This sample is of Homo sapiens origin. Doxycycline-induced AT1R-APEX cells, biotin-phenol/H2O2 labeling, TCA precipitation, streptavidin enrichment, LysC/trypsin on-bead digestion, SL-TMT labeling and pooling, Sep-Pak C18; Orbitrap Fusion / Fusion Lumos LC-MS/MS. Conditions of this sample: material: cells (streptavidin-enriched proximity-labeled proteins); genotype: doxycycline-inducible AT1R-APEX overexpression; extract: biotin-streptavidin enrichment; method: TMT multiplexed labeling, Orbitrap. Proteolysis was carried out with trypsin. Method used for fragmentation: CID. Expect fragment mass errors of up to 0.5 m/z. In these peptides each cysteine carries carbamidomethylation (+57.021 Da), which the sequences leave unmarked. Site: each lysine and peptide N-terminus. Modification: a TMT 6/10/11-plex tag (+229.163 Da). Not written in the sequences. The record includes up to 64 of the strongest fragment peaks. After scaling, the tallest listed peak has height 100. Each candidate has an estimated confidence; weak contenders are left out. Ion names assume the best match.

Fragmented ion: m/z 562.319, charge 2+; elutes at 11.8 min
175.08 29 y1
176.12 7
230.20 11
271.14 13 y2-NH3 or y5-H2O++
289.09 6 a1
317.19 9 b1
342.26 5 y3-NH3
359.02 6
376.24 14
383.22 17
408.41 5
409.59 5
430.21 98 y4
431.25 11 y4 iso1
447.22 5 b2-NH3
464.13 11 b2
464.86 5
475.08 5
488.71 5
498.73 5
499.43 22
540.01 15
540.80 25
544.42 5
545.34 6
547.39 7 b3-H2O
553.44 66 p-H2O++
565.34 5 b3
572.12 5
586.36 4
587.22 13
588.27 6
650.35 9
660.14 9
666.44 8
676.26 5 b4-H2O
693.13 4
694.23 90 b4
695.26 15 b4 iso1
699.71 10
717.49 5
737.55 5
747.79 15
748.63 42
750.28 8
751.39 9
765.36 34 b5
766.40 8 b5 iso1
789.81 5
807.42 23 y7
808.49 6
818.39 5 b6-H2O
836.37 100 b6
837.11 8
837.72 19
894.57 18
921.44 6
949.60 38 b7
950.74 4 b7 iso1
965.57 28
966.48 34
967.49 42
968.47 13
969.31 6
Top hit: SFTEAAIR
Estimated probability: 99%
Molecular formula: C47[13C]4H83N12[15N]O15
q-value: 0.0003
Order not fixed by the main ion series: none